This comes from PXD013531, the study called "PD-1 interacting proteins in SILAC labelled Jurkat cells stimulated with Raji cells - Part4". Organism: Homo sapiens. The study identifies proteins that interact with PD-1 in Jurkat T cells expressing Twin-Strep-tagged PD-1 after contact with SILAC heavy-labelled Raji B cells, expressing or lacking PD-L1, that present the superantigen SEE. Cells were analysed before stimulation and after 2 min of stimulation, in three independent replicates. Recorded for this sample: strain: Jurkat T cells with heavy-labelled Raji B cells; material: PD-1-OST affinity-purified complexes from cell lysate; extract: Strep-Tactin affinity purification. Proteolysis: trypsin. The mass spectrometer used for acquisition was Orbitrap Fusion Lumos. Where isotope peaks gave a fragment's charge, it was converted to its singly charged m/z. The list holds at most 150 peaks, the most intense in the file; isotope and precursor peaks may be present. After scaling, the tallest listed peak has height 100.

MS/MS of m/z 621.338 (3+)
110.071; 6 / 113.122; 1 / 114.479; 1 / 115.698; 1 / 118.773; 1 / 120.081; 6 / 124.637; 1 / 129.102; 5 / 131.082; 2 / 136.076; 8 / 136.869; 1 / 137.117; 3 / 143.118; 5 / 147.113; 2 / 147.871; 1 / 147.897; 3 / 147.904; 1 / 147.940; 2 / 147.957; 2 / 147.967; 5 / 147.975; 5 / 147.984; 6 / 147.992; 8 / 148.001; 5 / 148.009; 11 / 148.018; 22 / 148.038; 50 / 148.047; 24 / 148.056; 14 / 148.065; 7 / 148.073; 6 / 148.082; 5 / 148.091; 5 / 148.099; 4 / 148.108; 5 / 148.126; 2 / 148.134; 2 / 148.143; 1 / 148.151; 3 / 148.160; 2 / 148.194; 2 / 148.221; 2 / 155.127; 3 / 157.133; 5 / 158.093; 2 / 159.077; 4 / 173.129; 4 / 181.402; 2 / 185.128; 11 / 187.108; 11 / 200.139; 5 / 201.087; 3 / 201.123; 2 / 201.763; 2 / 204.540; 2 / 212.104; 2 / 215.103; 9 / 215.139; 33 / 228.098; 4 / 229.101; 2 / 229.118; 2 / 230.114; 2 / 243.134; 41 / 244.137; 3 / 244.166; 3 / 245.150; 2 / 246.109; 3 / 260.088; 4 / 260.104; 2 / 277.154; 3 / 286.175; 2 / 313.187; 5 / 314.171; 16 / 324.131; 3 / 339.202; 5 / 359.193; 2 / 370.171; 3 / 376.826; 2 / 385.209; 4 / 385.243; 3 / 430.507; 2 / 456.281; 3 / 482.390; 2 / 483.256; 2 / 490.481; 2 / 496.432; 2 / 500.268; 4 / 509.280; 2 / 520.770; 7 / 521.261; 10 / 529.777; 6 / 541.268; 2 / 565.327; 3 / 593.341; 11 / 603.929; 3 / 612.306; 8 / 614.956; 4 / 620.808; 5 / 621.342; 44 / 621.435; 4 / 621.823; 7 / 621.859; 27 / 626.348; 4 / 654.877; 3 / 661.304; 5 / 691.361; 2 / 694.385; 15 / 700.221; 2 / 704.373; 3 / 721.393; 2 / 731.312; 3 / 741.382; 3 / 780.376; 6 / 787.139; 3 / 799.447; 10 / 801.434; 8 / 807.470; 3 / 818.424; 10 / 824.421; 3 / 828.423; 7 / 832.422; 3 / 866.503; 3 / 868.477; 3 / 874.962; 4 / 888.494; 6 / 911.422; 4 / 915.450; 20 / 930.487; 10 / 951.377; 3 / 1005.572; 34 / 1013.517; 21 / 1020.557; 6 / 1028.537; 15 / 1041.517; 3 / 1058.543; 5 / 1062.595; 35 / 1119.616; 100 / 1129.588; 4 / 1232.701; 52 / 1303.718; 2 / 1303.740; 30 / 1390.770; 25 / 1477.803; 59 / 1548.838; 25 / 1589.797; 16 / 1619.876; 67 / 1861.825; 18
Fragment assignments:
mz,ion
110.071,imm(H)
131.082,int. AS-28
159.077,int. AS
173.129,int. VT-28
185.128,y1
201.087,int. EA
201.123,int. VT
212.104,int. GGP
215.139,a2
228.098,int. ASS-18
230.114,int. AAS
243.134,b2
244.137,b2 iso1
246.109,int. ASS
286.175,y2
314.171,b3
359.193,int. SSAL
385.209,b4
385.243,y3
456.281,y4
541.268,b6-18
593.341,y5
621.342,precursor^3
694.385,y6
801.434,y17-18^2
807.470,y7
874.962,y18^2
1005.572,y9
1062.595,y10
1119.616,y11
1232.701,y12
1303.740,y13
1390.770,y14
1477.803,y15
1548.838,y16
1619.876,y17
Peptide call: LEAASSALGGPTLTHAVTR[+10.0083] [99%]
PTMs: a heavy SILAC label on R19; Intensity explained: 51%; Bond coverage: 17 of 18; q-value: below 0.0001; Organism: Homo sapiens